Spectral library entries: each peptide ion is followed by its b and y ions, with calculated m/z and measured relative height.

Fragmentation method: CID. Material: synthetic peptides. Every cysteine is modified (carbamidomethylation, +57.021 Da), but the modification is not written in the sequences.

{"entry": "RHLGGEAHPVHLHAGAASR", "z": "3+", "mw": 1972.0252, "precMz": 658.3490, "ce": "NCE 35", "ms2": [[261.151, 0.03, "b5++"], [262.151, 0.01, "y2"], [294.167, 0.01, "b2"], [333.188, 0.02, "y3"], [335.175, 0.02, "y7++"], [361.191, 0.02, "b7++"], [391.717, 0.03, "y8++"], [404.225, 0.03, "y4"], [407.251, 0.02, "b3"], [429.720, 0.13, "b8++"], [460.246, 0.29, "y9++"], [461.247, 0.20, "y5"], [464.273, 0.02, "b4"], [478.246, 0.10, "b9++"], [509.781, 0.04, "y10++"], [521.294, 0.04, "b5"], [527.781, 0.28, "b10++"], [532.284, 0.26, "y6"], [558.307, 0.89, "y11++"], [596.310, 0.57, "b11++"], [626.837, 0.33, "y12++"], [650.337, 1.00, "b6"], [652.852, 0.33, "b12++"], [669.343, 0.49, "y7"], [721.374, 0.37, "b7"], [721.382, 0.37, "b13++"], [726.876, 0.04, "y14++"], [755.387, 0.05, "y15++"], [756.900, 0.08, "b14++"], [782.427, 0.33, "y8"], [785.411, 0.06, "b15++"], [820.929, 0.05, "b16++"], [840.440, 0.09, "y17++"], [858.433, 0.56, "b8"], [899.964, 0.08, "b18++"], [908.969, 0.28, "y18++"], [919.486, 0.35, "y9"], [955.486, 0.01, "b9"], [1018.554, 0.04, "y10"], [1054.554, 0.15, "b10"], [1115.607, 0.21, "y11"], [1191.613, 0.01, "b11"], [1252.666, 0.01, "y12"], [1304.697, 0.02, "b12"], [1323.703, 0.01, "y13"]]}

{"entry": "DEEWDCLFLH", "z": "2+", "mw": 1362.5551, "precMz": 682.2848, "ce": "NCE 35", "ms2": [[245.077, 0.17, "b2"], [269.161, 0.11, "y2"], [345.176, 0.01, "y5++"], [374.119, 0.41, "b3"], [416.229, 0.54, "y3"], [495.729, 0.05, "y7++"], [529.313, 0.21, "y4"], [560.250, 0.56, "y8++"], [675.226, 0.01, "b5"], [689.344, 0.32, "y5"], [804.371, 1.00, "y6"], [835.256, 0.10, "b6"], [948.340, 0.34, "b7"], [990.450, 0.96, "y7"], [1095.409, 0.10, "b8"], [1119.493, 0.38, "y8"], [1208.493, 0.09, "b9"], [1248.535, 0.01, "y9"]]}

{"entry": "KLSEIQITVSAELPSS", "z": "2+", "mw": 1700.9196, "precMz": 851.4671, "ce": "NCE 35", "ms2": [[290.135, 0.33, "y3"], [329.218, 0.01, "b3"], [403.219, 0.09, "y4"], [457.271, 0.01, "b8++"], [458.261, 0.03, "b4"], [532.261, 0.04, "y5"], [550.322, 0.02, "b10++"], [571.345, 0.08, "b5"], [603.298, 0.07, "y6"], [650.361, 0.12, "b12++"], [690.330, 0.30, "y7"], [699.404, 0.17, "b6"], [706.903, 0.13, "b13++"], [755.430, 0.13, "b14++"], [789.399, 0.18, "y8"], [798.946, 0.31, "b15++"], [812.488, 0.31, "b7"], [890.447, 0.15, "y9"], [913.535, 0.09, "b8"], [1003.531, 0.09, "y10"], [1012.604, 0.43, "b9"], [1099.636, 0.12, "b10"], [1131.589, 0.08, "y11"], [1170.673, 0.09, "b11"], [1244.673, 0.04, "y12"], [1299.715, 0.16, "b12"], [1373.716, 0.02, "y13"], [1412.800, 1.00, "b13"], [1460.748, 0.02, "y14"], [1573.832, 0.01, "y15"]]}

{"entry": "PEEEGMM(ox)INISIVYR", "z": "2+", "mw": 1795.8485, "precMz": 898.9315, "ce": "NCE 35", "ms2": [[338.182, 0.26, "y2"], [356.145, 0.23, "b3"], [437.251, 0.43, "y3"], [485.188, 0.19, "b4"], [489.293, 0.05, "y8++"], [542.209, 0.04, "b5"], [550.335, 0.23, "y4"], [628.331, 0.07, "y10++"], [637.367, 1.00, "y5"], [673.250, 0.15, "b6"], [721.363, 0.15, "y12++"], [750.451, 0.41, "y6"], [785.884, 0.21, "y13++"], [820.285, 0.20, "b7"], [850.405, 0.19, "y14++"], [864.494, 0.95, "y7"], [933.369, 0.28, "b8"], [977.578, 0.50, "y8"], [1047.412, 0.12, "b9"], [1124.613, 0.40, "y9"], [1160.496, 0.27, "b10"], [1247.528, 0.23, "b11"], [1255.654, 0.21, "y10"], [1312.675, 0.49, "y11"], [1360.612, 0.11, "b12"], [1441.718, 0.18, "y12"], [1459.681, 0.17, "b13"], [1570.760, 0.11, "y13"], [1622.744, 0.19, "b14"], [1699.803, 0.01, "y14"]]}

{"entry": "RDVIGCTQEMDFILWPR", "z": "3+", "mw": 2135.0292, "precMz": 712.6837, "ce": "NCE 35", "ms2": [[271.158, 0.01, "b5++"], [272.135, 0.21, "b2"], [272.172, 0.21, "y2"], [286.171, 0.01, "y4++"], [342.713, 0.01, "y5++"], [351.174, 0.01, "b6++"], [371.204, 0.03, "b3"], [416.247, 0.01, "y6++"], [458.251, 0.72, "y3"], [484.288, 0.08, "b4"], [530.248, 0.06, "b9++"], [539.281, 0.04, "y8++"], [541.309, 0.02, "b5"], [571.335, 0.23, "y4"], [595.768, 0.05, "b10++"], [603.802, 0.02, "y9++"], [653.282, 0.10, "b11++"], [684.419, 0.22, "y5"], [701.340, 0.10, "b6"], [718.356, 0.03, "y11++"], [726.816, 0.10, "b12++"], [783.358, 0.42, "b13++"], [798.371, 0.03, "y12++"], [802.388, 0.03, "b7"], [826.882, 0.07, "y13++"], [831.488, 0.24, "y6"], [839.900, 1.00, "b14++"], [883.424, 0.02, "y14++"], [930.446, 0.03, "b8"], [932.940, 0.75, "b15++"], [932.958, 0.75, "y15++"], [946.515, 0.08, "y7"], [981.466, 0.03, "b16++"], [990.471, 0.01, "y16++"], [1059.489, 0.02, "b9"], [1077.555, 0.04, "y8"], [1190.529, 0.01, "b10"], [1206.598, 0.02, "y9"], [1305.556, 0.01, "b11"], [1334.656, 0.01, "y10"], [1452.625, 0.01, "b12"], [1565.709, 0.01, "b13"]]}